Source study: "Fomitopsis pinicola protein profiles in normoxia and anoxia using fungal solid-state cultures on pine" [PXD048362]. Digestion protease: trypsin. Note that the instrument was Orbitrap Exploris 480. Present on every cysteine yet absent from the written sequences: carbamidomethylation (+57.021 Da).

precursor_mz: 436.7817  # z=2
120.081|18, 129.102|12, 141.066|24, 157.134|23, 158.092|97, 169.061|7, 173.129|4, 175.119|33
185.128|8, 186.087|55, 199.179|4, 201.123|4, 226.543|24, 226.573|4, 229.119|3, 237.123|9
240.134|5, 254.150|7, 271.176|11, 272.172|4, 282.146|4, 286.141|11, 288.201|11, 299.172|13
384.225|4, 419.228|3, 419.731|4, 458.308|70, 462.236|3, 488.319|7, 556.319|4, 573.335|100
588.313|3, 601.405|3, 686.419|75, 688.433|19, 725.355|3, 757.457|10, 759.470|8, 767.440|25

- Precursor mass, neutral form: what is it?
  A neutral mass of 871.549 Da follows from (m/z − 1.00728) × 2.

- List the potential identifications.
  LASLTVLR [99%]

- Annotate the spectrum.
  157.13: a2
158.09: y1-17
175.12: y1
185.13: b2
254.15: b3-18
271.18: y2-17
288.20: y2
488.32: y4
601.41: y5
688.43: y6
759.47: y7
Probably mixed in: NAIDGLIR (2+, m/z 436.25): b2 186.09, b3 299.17, y4 458.31, y5 573.34, y6 686.42, y7 757.46